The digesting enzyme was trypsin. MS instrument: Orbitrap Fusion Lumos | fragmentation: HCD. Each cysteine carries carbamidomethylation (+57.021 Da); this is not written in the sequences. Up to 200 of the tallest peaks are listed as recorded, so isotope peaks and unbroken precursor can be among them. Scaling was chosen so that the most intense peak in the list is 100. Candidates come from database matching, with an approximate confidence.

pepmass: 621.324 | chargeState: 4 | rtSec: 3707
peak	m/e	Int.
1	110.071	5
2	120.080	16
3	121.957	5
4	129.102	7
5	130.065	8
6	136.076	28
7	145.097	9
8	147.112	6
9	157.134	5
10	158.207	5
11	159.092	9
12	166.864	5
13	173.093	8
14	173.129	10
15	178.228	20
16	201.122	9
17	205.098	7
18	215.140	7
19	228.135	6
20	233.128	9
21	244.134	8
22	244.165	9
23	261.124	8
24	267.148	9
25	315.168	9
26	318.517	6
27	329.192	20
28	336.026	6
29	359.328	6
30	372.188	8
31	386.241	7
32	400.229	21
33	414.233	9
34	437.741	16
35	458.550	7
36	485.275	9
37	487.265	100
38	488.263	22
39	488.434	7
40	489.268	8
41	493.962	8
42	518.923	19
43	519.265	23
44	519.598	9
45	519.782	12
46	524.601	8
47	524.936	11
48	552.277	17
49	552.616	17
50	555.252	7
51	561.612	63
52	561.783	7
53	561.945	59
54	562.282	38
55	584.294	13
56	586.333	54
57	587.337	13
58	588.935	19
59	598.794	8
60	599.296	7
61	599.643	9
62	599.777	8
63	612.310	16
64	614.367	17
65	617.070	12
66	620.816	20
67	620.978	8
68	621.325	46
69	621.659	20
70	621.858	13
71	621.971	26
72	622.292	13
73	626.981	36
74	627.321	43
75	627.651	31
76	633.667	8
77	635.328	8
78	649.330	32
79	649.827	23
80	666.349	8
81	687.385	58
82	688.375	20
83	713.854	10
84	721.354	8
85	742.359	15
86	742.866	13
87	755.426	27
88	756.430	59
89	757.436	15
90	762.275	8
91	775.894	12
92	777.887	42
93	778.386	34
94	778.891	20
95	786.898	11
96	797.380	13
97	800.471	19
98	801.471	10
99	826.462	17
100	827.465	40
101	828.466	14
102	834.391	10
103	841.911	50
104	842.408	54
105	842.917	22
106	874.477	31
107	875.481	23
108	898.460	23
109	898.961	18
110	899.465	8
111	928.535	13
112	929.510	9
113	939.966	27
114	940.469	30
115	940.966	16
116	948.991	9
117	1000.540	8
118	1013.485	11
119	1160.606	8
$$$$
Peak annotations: 110.071 imm. H, 159.092 imm. W, 173.129 internal TV-CO, 201.122 internal TV, 205.098 b4-NH3++, 215.140 internal LT, 244.134 y5++, 315.168 internal VSAG, 329.192 y3, 400.229 y4, 414.233 internal AQLT, 487.265 y5, 488.263 y5 isotope, 489.268 y5 2nd isotope, 518.923 b13+++, 555.252 b5, 561.612 b14+++, 561.945 b14+++ isotope, 562.282 b14+++ 2nd isotope, 586.333 y6, 587.337 y6 isotope, 617.070 parent-NH3++++, 621.325 parent++++, 649.330 b11++, 649.827 b11++ isotope, 687.385 y7, 742.359 b12++, 742.866 b12++ isotope, 777.887 b13++, 778.386 b13++ isotope, 778.891 b13++ 2nd isotope, 800.471 y8, 801.471 y8 isotope, 841.911 b14++, 842.408 b14++ isotope, 842.917 b14++ 2nd isotope, 898.460 b15++, 898.961 b15++ isotope, 899.465 b15++ 2nd isotope, 928.535 y9, 939.966 b16-H2O++, 940.469 b16-H2O++ isotope, 940.966 b16-H2O++ 2nd isotope, 948.991 b16++, 1160.606 b10
Proposed peptides: {"DGRPEIQLHNHWAQLTVSAGPR": "good, 90%"}
Mods: none; Elemental formula: C108H168N36O32; Calculated monoisotopic mass: 2481.2625 Da; Share of listed intensity explained: 52%; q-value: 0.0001; Order not shown by the fragments: D1-E5, I6-N10, G20-R22